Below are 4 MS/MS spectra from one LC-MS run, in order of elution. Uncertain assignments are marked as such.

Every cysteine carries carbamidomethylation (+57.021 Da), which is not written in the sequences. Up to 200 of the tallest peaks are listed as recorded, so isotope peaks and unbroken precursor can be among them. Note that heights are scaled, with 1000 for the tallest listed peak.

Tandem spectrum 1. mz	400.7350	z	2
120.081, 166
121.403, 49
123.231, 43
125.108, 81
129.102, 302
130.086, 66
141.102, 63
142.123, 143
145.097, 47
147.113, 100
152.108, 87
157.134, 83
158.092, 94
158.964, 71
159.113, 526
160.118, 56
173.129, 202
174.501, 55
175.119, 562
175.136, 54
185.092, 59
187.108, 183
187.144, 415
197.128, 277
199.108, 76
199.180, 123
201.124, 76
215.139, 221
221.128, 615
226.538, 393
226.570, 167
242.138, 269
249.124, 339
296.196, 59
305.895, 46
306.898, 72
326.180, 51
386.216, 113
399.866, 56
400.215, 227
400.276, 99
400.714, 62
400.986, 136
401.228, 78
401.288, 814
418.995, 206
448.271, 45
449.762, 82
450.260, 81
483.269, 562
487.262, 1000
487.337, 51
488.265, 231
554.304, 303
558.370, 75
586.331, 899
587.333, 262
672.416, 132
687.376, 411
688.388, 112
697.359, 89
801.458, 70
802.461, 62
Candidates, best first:
1. LTVSGPAR 0.75
2. anything else 0.25
Neutral mass: 799.455 Da
Labelled peaks: 158.092 y1-NH3, 175.119 y1, 187.144 a2, 197.128 b2-H2O, 215.139 b2, 296.196 b3-H2O, 326.180 y3-NH3, 487.262 y5, 488.265 y5 M+1, 586.331 y6, 587.333 y6 M+1, 687.376 y7
Likely interfering peptide: SVDPENAALKR, charge 3, m/z 400.55; its peaks: 187.108 b2, 487.337 y4, 558.370 y5, 672.416 y6, 801.458 y7

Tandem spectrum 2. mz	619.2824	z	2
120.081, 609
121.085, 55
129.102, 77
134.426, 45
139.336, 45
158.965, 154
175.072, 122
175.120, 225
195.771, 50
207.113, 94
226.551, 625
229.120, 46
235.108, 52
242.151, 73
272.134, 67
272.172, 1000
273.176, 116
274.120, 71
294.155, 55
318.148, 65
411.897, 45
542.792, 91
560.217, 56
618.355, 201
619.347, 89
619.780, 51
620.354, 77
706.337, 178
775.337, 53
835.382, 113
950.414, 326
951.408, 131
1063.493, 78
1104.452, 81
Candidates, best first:
1. SSLDESSEVER 0.95
Monoisotopic mass: 1236.5470 Da
Intensity explained: 20%
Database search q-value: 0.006
From protein: Myosin 5 (FOMPIDRAFT_100965, S8DW45)
Neutral mass: 1236.550 Da
Order not shown by the fragments: S6-E10
Labelled peaks: 175.072 b2, 175.120 y1, 706.337 y6, 835.382 y7, 950.414 y8, 1063.493 y9

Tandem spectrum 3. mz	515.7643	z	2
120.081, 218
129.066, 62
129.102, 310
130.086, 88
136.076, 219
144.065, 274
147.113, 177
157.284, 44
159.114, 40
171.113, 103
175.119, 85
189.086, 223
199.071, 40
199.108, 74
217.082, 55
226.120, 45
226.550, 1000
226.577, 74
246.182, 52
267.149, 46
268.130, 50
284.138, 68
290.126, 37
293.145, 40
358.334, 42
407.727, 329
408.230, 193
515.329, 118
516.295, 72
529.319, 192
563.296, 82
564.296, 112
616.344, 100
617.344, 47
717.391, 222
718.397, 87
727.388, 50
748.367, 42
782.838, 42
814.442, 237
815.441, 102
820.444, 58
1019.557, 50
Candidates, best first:
1. DTPTSPWVK 0.95
Monoisotopic mass: 1029.5131 Da
Intensity explained: 44%
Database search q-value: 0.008
Neutral mass: 1029.514 Da
Order not shown by the fragments: D1-T2, P6-W7
Labelled peaks: 129.102 y1-H2O, 130.086 y1-NH3, 147.113 y1, 189.086 a2, 199.071 b2-H2O, 217.082 b2, 246.182 y2, 407.727 y7²⁺, 408.230 y7²⁺ M+1, 529.319 y4, 616.344 y5, 617.344 y5 M+1, 717.391 y6, 718.397 y6 M+1, 814.442 y7, 815.441 y7 M+1

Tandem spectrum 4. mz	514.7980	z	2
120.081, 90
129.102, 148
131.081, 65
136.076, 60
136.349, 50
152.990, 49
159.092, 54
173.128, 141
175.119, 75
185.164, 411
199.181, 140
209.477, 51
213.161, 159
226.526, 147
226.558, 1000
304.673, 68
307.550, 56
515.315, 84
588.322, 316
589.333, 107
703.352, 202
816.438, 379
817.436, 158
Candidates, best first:
1. VIIDGIGWR 0.90
Monoisotopic mass: 1027.5815 Da
Intensity explained: 44%
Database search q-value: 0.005
From protein: Uncharacterized protein (FOMPIDRAFT_1021710, S8EPL3)
Neutral mass: 1027.581 Da
Order not shown by the fragments: V1-I2, G5-W8
Labelled peaks: 159.092 immonium W, 175.119 y1, 185.164 a2, 213.161 b2, 588.322 y5, 703.352 y6, 816.438 y7, 817.436 y7 M+1

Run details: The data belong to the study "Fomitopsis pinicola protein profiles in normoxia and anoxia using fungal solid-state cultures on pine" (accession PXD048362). Organism of origin: Fomitopsis pinicola. Proteins were subjected to digestion with trypsin. What were the spectra measured on? Orbitrap Exploris 480.